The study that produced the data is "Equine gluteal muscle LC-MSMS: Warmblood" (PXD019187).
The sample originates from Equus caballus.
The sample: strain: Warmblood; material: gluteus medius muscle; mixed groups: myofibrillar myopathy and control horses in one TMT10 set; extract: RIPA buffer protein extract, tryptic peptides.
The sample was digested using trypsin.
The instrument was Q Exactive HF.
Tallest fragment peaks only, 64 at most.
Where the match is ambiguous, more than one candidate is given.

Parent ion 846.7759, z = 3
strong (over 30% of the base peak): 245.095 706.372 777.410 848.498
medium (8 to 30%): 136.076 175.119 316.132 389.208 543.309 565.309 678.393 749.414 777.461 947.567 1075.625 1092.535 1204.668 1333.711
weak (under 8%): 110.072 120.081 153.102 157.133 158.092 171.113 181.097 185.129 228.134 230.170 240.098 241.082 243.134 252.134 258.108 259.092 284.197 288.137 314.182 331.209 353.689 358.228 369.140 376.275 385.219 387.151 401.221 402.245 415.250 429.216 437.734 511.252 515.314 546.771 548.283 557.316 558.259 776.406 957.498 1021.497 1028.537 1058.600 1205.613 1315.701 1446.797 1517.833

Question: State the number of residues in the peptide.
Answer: Residue count: 21.

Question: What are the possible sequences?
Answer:
* (tmt)-QGQYAPM(ox)AIEEQVAVIYAGVR: near certain, 99%

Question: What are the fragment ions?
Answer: b5 at 777.410, y8 at 848.498, internal PM(ox) at 245.095, b4 at 706.372, internal APM(ox) at 316.132, b3 at 543.309, y6 at 678.393, y9 at 947.567, y12 at 1333.711, y7 at 777.461, y5 at 565.309, b8 at 1092.535, y1 at 175.119, y11 at 1204.668, y10 at 1075.625, a5 at 749.414, imm Y at 136.076, intact tag at 230.170, y4 at 402.245, internal EE-18 at 241.082, b7 at 1021.497, y3 at 331.209, internal PM(ox)AI at 429.216, internal EEQ-18 at 369.140, b1 at 358.228, internal PM(ox)AIE at 558.259, internal EQ at 258.108, b8-64 at 1028.537, internal AI-28 at 157.133, internal EEQ at 387.151, y4-17 at 385.219, b7-64 at 957.498, internal EQ-18 at 240.098, internal IE at 243.134, y3-17 at 314.182, y5-17 at 548.283, internal EE at 259.092, y13 at 1446.797, y14 at 1517.833, a3 at 515.314, y10-17 at 1058.600, internal AVI at 284.197, y1-17 at 158.092, internal VA at 171.113, b9 at 1205.613, internal QV at 228.134, y12-18 at 1315.701, b2 at 415.250, internal AI at 185.129

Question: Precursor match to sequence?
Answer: The calculated m/z is 846.7790, so the error is -3.6 ppm.